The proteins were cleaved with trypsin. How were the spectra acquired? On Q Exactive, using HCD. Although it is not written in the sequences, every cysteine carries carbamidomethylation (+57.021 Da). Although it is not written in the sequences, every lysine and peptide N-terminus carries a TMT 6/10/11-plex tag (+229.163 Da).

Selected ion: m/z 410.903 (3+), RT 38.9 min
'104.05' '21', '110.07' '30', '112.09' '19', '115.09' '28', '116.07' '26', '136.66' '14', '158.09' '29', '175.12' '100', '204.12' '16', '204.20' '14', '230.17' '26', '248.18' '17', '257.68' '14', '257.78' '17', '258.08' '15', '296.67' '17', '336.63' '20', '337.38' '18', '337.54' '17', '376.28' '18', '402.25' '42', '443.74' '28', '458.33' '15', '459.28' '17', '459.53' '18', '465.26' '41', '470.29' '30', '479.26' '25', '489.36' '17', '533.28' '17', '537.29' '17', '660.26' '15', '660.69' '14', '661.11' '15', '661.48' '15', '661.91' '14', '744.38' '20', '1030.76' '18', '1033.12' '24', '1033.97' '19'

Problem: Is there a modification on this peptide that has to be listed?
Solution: Negative.

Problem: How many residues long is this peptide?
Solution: Its length is 9 residues.

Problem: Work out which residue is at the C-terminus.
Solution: Arginine, written R.

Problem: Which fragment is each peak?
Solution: 175.12 is y(1); 402.25 is y(4); 533.28 is y(5); 744.38 is y(7); 443.74 is b(6)^2; 479.26 is b(7)^2; 158.09 is y(1)-NH3; 470.29 is b(2)-NH3; 104.05 is M immonium; 112.09 is R-NH3 immonium; 230.17 is cleaved tag

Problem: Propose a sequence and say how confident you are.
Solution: TRPNMGAVR [firm]